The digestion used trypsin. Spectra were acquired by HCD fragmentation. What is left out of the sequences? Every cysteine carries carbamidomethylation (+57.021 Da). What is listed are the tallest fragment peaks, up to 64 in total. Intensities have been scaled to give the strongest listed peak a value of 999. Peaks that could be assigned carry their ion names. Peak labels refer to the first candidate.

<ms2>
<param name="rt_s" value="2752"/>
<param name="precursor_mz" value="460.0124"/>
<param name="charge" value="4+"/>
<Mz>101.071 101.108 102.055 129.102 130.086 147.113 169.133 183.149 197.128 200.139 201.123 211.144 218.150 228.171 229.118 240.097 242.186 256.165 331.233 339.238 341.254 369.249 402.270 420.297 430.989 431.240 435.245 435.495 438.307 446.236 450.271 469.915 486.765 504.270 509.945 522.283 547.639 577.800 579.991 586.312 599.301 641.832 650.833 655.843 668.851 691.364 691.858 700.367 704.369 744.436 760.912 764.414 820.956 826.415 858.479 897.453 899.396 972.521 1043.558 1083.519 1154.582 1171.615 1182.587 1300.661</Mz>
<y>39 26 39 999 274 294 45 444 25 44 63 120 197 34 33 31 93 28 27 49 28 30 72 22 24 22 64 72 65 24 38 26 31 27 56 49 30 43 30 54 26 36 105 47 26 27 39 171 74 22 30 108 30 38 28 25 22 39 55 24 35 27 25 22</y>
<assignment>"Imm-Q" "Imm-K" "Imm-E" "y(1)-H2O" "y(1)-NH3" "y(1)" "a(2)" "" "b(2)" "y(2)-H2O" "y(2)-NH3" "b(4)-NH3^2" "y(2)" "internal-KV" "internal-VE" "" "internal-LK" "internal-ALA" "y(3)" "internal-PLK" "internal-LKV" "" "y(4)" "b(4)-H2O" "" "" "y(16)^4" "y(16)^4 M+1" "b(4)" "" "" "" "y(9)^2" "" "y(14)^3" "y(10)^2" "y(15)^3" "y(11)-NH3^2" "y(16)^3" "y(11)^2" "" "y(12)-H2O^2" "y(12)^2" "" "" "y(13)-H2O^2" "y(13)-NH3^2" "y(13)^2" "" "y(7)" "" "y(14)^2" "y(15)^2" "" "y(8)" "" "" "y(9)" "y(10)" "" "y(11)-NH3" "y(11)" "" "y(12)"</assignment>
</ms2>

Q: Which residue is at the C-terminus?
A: Residue: lysine (K).

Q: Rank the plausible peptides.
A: VPLKVEQANNARDALAK [almost certain]